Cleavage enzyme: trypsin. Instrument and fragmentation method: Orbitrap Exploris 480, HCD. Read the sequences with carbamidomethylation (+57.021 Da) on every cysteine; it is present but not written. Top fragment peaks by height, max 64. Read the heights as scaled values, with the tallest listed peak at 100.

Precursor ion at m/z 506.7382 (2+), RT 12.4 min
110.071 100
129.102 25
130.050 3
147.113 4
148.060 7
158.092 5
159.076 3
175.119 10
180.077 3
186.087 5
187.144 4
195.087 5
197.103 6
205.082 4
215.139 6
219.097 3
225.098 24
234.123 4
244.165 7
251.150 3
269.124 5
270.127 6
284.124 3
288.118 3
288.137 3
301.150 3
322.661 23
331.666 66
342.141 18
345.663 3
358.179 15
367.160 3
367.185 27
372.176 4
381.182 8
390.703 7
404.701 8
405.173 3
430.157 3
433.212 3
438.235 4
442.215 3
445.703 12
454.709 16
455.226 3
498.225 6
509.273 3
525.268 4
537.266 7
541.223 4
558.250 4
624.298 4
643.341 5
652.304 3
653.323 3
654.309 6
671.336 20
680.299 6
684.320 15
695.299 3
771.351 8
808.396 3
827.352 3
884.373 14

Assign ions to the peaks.
y1 +E: 148.06
y2 +G: 205.08
y3 +H: 342.14
y4 +L: 455.23
y7 +DQE: 827.35
y8 +G: 884.37
b3 +KGD: 301.15
b5 +QE: 558.25
b6 +L: 671.34
b7 +H: 808.40
b7^2: 404.70
b8^2 +G: 433.21
y1-H2O: 130.05
y6-NH3: 695.30
y7-H2O^2: 405.17
b3-NH3: 284.12
b5-NH3: 541.22
b6-H2O: 653.32
b6-NH3: 654.31
a6: 643.34
p-NH3^2: 498.23
internal GDQE: 430.16
H immonium: 110.07

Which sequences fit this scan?
KGDQELHGE
Posterior probability: 99%